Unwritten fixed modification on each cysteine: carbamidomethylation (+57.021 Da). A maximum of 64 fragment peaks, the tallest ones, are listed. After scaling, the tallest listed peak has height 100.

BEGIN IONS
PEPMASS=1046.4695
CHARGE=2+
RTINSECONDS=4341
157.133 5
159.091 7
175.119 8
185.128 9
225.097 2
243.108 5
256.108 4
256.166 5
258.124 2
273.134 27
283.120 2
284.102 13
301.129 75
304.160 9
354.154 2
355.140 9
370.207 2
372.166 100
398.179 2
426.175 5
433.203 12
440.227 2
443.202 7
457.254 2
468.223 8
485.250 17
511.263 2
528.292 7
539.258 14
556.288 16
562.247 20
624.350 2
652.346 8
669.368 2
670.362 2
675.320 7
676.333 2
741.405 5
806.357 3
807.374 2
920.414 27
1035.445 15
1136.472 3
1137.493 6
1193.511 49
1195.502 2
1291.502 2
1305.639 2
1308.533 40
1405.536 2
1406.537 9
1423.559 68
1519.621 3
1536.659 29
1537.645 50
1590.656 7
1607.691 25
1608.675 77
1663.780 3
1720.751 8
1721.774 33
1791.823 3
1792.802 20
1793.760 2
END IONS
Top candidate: NWALALDDGTDNMIEEER
Conf.: secure, 99%
Elemental formula: C87H134N24O34S | Mass error: +1.4 ppm | Explained intensity: 74% | Bond coverage: 15 of 17 | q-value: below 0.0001 | Species: Sordaria macrospora | Measured neutral mass: 2090.924 Da
Fragment assignments: internal AL-CO at 157.133 | immonium W at 159.091 | y(1) at 175.119 | internal AL at 185.128 | internal ALA at 256.166 | internal WA at 258.124 | a(2) at 273.134 | b(2)-H2O at 283.120 | b(2)-NH3 at 284.102 | b(2) at 301.129 | y(2) at 304.160 | b(3)-H2O at 354.154 | b(3)-NH3 at 355.140 | b(3) at 372.166 | y(3) at 433.203 | a(4) at 457.254 | b(4)-NH3 at 468.223 | b(4) at 485.250 | a(5) at 528.292 | b(5)-NH3 at 539.258 | b(5) at 556.288 | y(4) at 562.247 | b(6)-NH3 at 652.346 | b(6) at 669.368 | y(5) at 675.320 | y(7) at 920.414 | y(8) at 1035.445 | y(9) at 1136.472 | y(10) at 1193.511 | y(11)-NH3 at 1291.502 | y(11) at 1308.533 | y(12)-H2O at 1405.536 | y(12)-NH3 at 1406.537 | y(12) at 1423.559 | y(13)-NH3 at 1519.621 | y(13) at 1536.659 | y(14)-NH3 at 1590.656 | y(14) at 1607.691 | y(15) at 1720.751 | y(16) at 1791.823

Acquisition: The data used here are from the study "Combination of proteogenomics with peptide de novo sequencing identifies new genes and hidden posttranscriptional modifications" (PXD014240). Species: Sordaria macrospora. Experimental condition: strain: R19027 (wild type); genotype: wild type; genome: PRJNA391581; material: mycelium; time: 7 days; medium: BMM liquid medium; method: trypsin digestion, pH 8. enzyme=trypsin.